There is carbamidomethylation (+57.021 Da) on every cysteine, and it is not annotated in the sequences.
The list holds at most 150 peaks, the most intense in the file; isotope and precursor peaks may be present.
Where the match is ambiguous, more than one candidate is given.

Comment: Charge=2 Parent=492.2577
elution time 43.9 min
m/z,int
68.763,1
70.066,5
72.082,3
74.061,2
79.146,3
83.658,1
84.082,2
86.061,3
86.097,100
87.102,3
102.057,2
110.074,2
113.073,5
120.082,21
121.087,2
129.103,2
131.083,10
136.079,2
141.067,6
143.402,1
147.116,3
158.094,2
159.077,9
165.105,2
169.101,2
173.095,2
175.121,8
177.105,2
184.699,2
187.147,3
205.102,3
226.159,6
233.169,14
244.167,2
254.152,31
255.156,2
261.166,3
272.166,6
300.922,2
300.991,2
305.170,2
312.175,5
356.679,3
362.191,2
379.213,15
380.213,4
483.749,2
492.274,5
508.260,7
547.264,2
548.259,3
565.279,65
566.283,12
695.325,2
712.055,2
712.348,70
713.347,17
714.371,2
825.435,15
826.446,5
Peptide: GTLFGEGFR (confident, 99%)
Modified residues: none | Chemical formula: C45H66N12O13 | Calculated monoisotopic mass: 982.4872 Da | Error: +13.8 ppm | Backbone bonds with an ion: 6 of 8 | Peptide ends: one end was not made by the enzyme
Annotation:
  175.121 y1
  379.213 y3
  508.260 y4
  565.279 y5
  712.348 y6
  356.679 y6++
  825.435 y7
  159.077 b2
  272.166 b3
  158.094 y1-NH3
  547.264 y5-H2O
  695.325 y6-NH3
  141.067 b2-H2O
  254.152 b3-H2O
  131.083 a2
  244.167 a3
  74.061 imm. T
  86.097 imm. L/I
  102.057 imm. E
  120.082 imm. F
  87.102 imm. L/I isotope
  121.087 imm. F isotope
  255.156 b3-H2O isotope
  380.213 y3 isotope
  566.283 y5 isotope
  713.347 y6 isotope

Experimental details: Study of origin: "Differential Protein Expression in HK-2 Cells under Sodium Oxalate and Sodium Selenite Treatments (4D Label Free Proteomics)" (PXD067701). The material is from Homo sapiens. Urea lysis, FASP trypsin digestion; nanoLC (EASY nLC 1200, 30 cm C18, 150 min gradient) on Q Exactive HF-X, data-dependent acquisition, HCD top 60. Recorded for this sample: strain: HK-2; material: cells. The protease used was trypsin. Fragmentation | HCD.